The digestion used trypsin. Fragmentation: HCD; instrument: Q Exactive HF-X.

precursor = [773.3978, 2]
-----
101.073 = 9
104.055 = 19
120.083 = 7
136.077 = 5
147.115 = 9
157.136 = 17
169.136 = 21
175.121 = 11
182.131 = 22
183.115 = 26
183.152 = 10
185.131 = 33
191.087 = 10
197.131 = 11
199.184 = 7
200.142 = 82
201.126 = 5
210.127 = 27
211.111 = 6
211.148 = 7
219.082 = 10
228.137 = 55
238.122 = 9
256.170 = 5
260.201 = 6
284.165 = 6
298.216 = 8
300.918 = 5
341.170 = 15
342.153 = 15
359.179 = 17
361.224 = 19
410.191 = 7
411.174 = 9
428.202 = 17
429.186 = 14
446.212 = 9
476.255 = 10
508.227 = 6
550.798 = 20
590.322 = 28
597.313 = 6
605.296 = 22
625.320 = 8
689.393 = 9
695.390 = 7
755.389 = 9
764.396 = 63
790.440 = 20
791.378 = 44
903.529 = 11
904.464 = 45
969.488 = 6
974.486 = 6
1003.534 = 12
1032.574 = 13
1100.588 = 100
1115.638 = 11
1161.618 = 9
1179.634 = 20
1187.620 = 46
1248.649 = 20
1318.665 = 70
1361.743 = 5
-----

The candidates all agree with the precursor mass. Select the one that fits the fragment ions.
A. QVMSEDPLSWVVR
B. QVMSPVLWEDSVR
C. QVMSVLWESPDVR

B. Ion matches (b and y): 8 for A, 14 for B and 8 for C.

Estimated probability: 0.99
Peaks accounted for: a1 (101.073), immonium M (104.055), int PV-CO (169.136), y1 (175.121), int MS-CO (191.087), int PV (197.131), a2 (200.142), b2-H2O (210.127), b2-NH3 (211.111), int MS (219.082), b2 (228.137), int SPV (284.165), b3-H2O (341.170), b3-NH3 (342.153), b3 (359.179), y3 (361.224), b4-H2O (428.202), b4-NH3 (429.186), b4 (446.212), y4 (476.255), y9^2 (550.798), y5 (605.296), prec-H2O^2 (764.396), y6 (791.378), y7 (904.464), y8 (1003.534), y9 (1100.588), y10 (1187.620), y11 (1318.665)